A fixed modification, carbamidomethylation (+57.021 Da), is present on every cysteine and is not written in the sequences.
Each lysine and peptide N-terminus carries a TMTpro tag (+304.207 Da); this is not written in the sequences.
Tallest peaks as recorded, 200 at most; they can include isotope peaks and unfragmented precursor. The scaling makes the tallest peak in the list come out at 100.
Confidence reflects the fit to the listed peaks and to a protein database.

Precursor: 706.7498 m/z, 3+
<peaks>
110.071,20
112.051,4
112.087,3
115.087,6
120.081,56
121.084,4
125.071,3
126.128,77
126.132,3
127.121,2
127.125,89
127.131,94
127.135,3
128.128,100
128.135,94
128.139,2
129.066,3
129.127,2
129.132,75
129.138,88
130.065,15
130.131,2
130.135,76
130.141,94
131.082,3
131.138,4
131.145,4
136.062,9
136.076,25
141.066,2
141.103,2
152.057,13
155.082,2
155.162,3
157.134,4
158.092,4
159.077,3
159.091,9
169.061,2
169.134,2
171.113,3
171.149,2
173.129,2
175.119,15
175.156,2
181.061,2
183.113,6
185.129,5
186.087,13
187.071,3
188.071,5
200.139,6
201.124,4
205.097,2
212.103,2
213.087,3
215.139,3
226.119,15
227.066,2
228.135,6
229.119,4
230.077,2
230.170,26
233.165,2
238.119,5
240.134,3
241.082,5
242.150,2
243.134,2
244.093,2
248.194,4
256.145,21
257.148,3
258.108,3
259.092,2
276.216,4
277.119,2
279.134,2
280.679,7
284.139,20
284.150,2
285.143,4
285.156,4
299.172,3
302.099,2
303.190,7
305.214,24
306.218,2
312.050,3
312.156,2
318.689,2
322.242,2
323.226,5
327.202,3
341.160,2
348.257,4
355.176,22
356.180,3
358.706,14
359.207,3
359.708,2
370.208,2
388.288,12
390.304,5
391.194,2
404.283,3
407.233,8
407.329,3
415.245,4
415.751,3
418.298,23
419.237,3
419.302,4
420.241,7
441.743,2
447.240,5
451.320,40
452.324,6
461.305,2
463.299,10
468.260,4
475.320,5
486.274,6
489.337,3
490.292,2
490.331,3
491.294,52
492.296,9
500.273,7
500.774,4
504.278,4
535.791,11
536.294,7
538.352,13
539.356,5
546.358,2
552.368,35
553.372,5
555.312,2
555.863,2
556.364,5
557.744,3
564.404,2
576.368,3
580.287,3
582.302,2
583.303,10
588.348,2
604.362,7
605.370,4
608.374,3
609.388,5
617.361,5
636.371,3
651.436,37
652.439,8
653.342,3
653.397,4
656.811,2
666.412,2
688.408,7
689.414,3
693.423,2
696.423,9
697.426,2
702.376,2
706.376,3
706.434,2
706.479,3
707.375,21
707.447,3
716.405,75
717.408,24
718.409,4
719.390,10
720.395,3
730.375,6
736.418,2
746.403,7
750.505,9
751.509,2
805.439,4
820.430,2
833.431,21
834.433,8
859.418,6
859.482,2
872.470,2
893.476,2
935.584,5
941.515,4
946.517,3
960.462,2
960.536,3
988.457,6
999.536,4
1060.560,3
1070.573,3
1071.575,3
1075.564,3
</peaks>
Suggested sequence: WPQPWALGQVVTK, probability 0.99
Modifications: only the fixed ones
Molecular formula: C89[13C]14H158N20[15N]4O23
Error: -0.3 ppm
Backbone bonds with an ion: 11 of 12
Source protein: Leucine-rich repeat and WD repeat-containing protein 1 (LRWD1, Q9UFC0)
Protein positions: 605-617
Organism: Homo sapiens
Measured neutral mass: 2117.228 Da
What each peak is: reporter ion 126.128 | reporter ion 126.132 | reporter ion 127.121 | reporter ion 127.125 | reporter ion 127.131 | reporter ion 127.135 | reporter ion 128.128 | reporter ion 128.135 | reporter ion 128.139 | reporter ion 129.127 | reporter ion 129.132 | reporter ion 129.138 | reporter ion 130.131 | reporter ion 130.135 | reporter ion 130.141 | reporter ion 131.138 | reporter ion 131.145 | imm W 159.091 | int(ALG) 242.150 | int(GQV) 285.156 | int(LGQ) 299.172 | cleaved tag 305.214 | cleaved tag iso1 306.218 | int(QVV) 327.202 | int(PWA) 355.176 | int(PWA) iso1 356.180 | int(ALGQ) 370.208 | y1+ 451.320 | y1+ iso1 452.324 | a1+ 463.299 | int(PWAL) 468.260 | b1+ 491.294 | b1+ iso1 492.296 | y2+ 552.368 | y2+ iso1 553.372 | int(PQPWA) 580.287 | b2+ 588.348 | y3+ 651.436 | y3+ iso1 652.439 | int(PWALGQ) 653.342 | y9++ 653.397 | a3+ 688.408 | a3+ iso1 689.414 | b3+ 716.405 | b3+ iso1 717.408 | b3+ iso2 718.409 | y4+ 750.505 | y4+ iso1 751.509 | y6+ 935.584 | b5+ 999.536 | b6+ 1070.573 | b6+ iso1 1071.575

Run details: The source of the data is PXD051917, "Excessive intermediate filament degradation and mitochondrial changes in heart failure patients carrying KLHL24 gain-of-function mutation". The sample was prepared from Homo sapiens. The digesting enzyme was trypsin. Fragmentation: HCD; instrument: Orbitrap Exploris 480.